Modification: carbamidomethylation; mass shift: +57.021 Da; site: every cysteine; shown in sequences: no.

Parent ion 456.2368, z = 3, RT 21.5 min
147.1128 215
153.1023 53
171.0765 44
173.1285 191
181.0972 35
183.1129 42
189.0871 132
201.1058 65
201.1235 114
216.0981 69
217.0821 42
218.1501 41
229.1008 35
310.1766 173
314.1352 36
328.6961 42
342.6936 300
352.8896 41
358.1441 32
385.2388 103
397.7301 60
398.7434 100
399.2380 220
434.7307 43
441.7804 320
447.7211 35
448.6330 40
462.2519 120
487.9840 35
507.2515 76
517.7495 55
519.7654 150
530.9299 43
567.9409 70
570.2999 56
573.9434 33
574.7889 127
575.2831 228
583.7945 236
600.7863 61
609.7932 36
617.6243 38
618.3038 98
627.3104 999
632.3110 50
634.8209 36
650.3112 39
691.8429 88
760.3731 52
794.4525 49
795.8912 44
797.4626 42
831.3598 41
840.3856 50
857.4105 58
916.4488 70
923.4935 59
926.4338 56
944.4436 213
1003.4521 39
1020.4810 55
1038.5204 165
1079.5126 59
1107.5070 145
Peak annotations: 147.1128 is y1 +K, 310.1766 is y2 +Y, 794.4525 is y7, 397.7301 is y7^2, 923.4935 is y8 +E, 462.2519 is y8^2, 1038.5204 is y9 +D, 519.7654 is y9^2, 583.7945 is y10^2 +Q, 627.3104 is y11^2 +S, 201.1235 is b2 +LS, 944.4436 is b9, 574.7889 is y10-18^2, 575.2831 is y10-17^2, 618.3038 is y11-18^2, 183.1129 is b2-18, 926.4338 is b9-18, 173.1285 is a2, 916.4488 is a9, 216.0981 is int. SQ
Potential peptides: {"LSQDEGRGTLYK": "near certain"}
Mods: none; Molecular formula: C58H95N17O21; Precursor error: -0.2 ppm; Explained intensity: 53%; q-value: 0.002; Source protein: Pleckstrin homology domain-containing family A member 5 (PLEKHA5, Q9HAU0); Species: Homo sapiens; Precursor neutral mass: 1365.689 Da; Specificity: one end was not made by the enzyme

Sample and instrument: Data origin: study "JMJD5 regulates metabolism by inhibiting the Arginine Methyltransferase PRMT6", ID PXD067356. The study's record names Homo sapiens and Mus musculus. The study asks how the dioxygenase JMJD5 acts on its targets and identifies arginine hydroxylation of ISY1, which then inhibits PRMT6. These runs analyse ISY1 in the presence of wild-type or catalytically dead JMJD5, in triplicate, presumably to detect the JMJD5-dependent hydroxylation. Experimental condition: genotype: JMJD5 catalytically dead mutant. Proteolysis was carried out with trypsin. Mass spectrometer Orbitrap Fusion Lumos, fragmentation HCD.